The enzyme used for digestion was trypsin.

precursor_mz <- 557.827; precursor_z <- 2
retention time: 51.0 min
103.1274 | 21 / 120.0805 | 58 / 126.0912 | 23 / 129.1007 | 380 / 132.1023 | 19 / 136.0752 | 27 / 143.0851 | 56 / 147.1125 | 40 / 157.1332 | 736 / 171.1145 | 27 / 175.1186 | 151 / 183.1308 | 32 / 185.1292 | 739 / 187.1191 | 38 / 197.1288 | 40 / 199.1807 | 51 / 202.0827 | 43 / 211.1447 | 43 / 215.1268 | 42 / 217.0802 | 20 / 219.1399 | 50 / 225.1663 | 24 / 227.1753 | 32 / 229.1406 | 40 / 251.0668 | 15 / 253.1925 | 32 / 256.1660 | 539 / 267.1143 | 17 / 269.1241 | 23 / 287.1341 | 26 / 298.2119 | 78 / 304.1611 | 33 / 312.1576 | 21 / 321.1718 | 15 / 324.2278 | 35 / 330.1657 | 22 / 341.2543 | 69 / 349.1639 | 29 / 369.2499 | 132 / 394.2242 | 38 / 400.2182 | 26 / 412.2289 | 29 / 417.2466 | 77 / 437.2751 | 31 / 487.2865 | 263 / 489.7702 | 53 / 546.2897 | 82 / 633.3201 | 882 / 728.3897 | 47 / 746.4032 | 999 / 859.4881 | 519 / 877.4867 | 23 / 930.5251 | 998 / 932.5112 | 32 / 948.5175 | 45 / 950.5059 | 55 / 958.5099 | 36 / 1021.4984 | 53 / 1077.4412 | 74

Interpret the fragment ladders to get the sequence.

A neutral mass of 1113.639 Da follows from the precursor at m/z 557.827 with charge 2+.

y series, C-terminal end first, starting from the mass of water plus a proton (19.018):
y1 175.1186: +156.1008 = R
y2 304.1611: +129.0425 = E
y3 417.2466: +113.0855 = L/I
y4 546.2897: +129.0431 = E
y5 633.3201: +87.0304 = S
y6 746.4032: +113.0831 = L/I
y7 859.4881: +113.0849 = L/I
y8 930.5251: +71.0370 = A
Interval from the last y ion to the full peptide (MH+): 184.12 = a gap that may be A + L/I (this step gives no order)

b series, read from the N-terminus, starting from a proton (1.007):
b2 185.1292: +184.1219 = a gap that may be A + L/I (this step gives no order)
b3 256.1660: +71.0368 = A
b4 369.2499: +113.0839 = L/I

The steps fix {184.1219}ALLSELER, where a mass stands for residues that they leave open. L = Leu or Ile.

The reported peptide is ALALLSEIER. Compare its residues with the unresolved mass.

AL weighs 184.121, for the gap of 184.1219.
Calculated mass 1113.639 Da; observed 1113.639 Da.

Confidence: 99%
Annotated peaks: 157.13 -> a2 | 175.12 -> y1 | 185.13 -> b2 | 199.18 -> int LL-CO | 217.08 -> int SE | 227.18 -> int LL | 256.17 -> b3 | 287.13 -> y2-NH3 | 298.21 -> int LAL | 304.16 -> y2 | 312.16 -> int LSE-H2O | 330.17 -> int LSE | 341.25 -> a4 | 369.25 -> b4 | 400.22 -> y3-NH3 | 417.25 -> y3 | 546.29 -> y4 | 633.32 -> y5 | 728.39 -> y6-H2O | 746.40 -> y6 | 859.49 -> y7 | 930.53 -> y8